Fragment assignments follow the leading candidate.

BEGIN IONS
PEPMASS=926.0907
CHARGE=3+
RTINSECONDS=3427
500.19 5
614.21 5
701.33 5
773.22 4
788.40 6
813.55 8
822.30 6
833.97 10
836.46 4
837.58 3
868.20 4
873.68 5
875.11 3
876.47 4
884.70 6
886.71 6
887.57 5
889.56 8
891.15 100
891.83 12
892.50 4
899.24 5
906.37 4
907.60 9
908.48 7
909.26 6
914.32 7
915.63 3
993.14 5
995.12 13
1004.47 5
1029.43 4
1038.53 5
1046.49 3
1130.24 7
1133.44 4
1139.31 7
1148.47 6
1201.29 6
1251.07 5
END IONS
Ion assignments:
y_4: 500.19
y_5: 614.21
y_6: 701.33
y_7: 788.40
y_9: 1004.47
y_10: 1133.44
y_17++: 993.14
y_21++: 1201.29
y_22+++: 833.97
b_17++: 995.12
b_18++: 1038.53
b_14-H2O++: 813.55
ID: LYVTEADPEHEPYVEDTSSNPLDR
Confidence in the match: 90%
Mods: none | Chemical formula: C120H178N30O46 | Monoisotopic mass: 2775.2511 Da | Share of listed intensity explained: 24% | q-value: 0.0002 | Observed mass: 2775.250 Da | Order taken from the database: L1-Y2, T4-D7, P8-V14, D16-T17, P21-R24

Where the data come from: Proteins were proteolysed with trypsin. Fragmentation: CID. Fragment masses are of low resolution, good to about 0.5 m/z.